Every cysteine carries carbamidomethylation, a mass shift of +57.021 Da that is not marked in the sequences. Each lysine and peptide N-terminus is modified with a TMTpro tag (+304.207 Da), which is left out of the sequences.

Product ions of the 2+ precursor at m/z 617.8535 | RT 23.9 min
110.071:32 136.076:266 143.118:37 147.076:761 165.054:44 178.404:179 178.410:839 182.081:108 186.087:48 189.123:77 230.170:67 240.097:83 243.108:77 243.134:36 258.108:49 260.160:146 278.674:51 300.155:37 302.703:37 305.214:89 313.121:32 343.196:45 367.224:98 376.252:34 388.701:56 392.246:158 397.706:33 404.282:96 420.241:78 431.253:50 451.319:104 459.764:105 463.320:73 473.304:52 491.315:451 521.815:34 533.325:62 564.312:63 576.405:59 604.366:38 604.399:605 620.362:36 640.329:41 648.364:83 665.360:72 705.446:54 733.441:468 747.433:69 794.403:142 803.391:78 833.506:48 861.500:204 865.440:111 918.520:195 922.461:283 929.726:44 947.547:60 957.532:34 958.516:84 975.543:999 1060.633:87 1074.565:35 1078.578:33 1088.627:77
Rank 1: SVIEQGGIQ [0.99]
PTMs: only the fixed ones | Elemental formula: C47[13C]7H92N12[15N]2O18 | Calculated mass: 1233.6890 Da | Error: +2.8 ppm | Explained intensity: 58% | Cleavages seen: 8 of 8 | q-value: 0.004 | From protein: Programmed cell death 6-interacting protein (PDCD6IP, Q8WUM4) | Residues: 423-431 | Protein's organism: Homo sapiens
Annotation:
m/z 147.08: y1
m/z 186.09: internal QG
m/z 240.10: internal EQ-H2O
m/z 243.11: internal QGG
m/z 243.13: y2-NH3
m/z 258.11: internal EQ
m/z 260.16: y2
m/z 300.16: y3-NH3
m/z 305.21: intact tag
m/z 392.25: b1
m/z 463.32: a2
m/z 473.30: b2-H2O
m/z 491.32: b2
m/z 576.41: a3
m/z 604.40: b3
m/z 705.45: a4
m/z 733.44: b4
m/z 833.51: a5
m/z 861.50: b5
m/z 918.52: b6
m/z 947.55: a7
m/z 957.53: b7-H2O
m/z 958.52: b7-NH3
m/z 975.54: b7
m/z 1060.63: a8
m/z 1088.63: b8

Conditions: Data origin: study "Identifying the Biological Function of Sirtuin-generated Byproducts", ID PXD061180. Organism(s): Homo sapiens. Sample conditions: strain: HCT116; material: cell lysate; extract: soluble fraction after 48-58 °C heat gradient; multiplexed treatments: water control, O-acetyl-ADP-ribose, ADP-ribose, nicotinamide, NAD, AMP (1 mM each). Proteolytic enzyme: trypsin. Fragment spectra were generated by HCD and measured on Orbitrap Fusion Lumos.